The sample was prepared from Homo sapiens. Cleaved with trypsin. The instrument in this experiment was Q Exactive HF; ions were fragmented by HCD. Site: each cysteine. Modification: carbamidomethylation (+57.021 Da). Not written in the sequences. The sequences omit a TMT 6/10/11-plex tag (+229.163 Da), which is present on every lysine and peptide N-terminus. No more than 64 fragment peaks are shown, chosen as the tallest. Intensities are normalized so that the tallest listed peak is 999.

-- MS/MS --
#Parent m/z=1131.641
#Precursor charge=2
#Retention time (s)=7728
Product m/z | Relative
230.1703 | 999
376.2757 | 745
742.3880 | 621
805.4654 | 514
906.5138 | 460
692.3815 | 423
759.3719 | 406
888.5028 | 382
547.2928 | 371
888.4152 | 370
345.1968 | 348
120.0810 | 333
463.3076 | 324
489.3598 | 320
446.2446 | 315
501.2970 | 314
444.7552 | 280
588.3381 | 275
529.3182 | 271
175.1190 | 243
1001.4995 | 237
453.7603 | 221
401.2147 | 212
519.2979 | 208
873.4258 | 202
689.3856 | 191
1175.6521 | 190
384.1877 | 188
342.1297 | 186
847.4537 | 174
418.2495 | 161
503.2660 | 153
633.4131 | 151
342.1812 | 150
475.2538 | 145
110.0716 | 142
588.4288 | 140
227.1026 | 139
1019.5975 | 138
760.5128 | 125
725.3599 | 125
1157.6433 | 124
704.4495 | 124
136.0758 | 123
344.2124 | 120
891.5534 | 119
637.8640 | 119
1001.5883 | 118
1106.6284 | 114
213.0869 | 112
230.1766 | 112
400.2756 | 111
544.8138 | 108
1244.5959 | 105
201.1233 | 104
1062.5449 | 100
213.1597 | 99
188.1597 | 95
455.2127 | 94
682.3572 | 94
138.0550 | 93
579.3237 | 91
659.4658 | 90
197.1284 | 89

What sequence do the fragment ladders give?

Neutral precursor mass: 2261.267 Da, from m/z 1131.641 at charge 2+.

From a start of water plus a proton (19.018), the y ions read from the C-terminal end:
y1 376.2757: +357.2579 = K(+229.16)
y2 489.3598: +113.0841 = L/I
y3 588.4288: +99.0690 = V
y4 659.4658: +71.0370 = A
y5 760.5128: +101.0470 = T
y6 891.5534: +131.0406 = M
MH+ - last y ion: 1370.72 = an unresolved gap

For the b series, read from the N-terminus and start from a proton (1.007):
b1 345.1968: +344.1895 = D with the terminal +229.16
b2 446.2446: +101.0478 = T
b3 547.2928: +101.0482 = T
b5 759.3719: +212.0791 = perhaps D + P (order unknown)
b6 888.4152: +129.0433 = E
b7 1001.4995: +113.0843 = L/I

Given the precursor mass, the b ion at 1001.4995 and the y ion at 891.5534 break bonds that are 370.23 apart: an unresolved gap

That gives DTT(212.0791 Da)EL(370.23 Da)MTAVLK; these steps do not settle the rest. L = Leu or Ile.

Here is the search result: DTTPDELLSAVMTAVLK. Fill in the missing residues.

212.0791 Da is PD, whose residues add up to 212.080.
370.23 Da is LSAV, whose residues add up to 370.222.
Calculated mass 2261.259 Da; observed 2261.267 Da.

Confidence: 0.99
Matched peaks: 376.2757 y1 | 489.3598 y2 | 588.4288 y3 | 659.4658 y4 | 760.5128 y5 | 891.5534 y6 | 345.1968 b1 | 446.2446 b2 | 547.2928 b3 | 759.3719 b5 | 888.4152 b6 | 1001.4995 b7 | 418.2495 a2 | 519.2979 a3 | 342.1297 int PDE | 455.2127 int PDEL | 230.1703 whole tag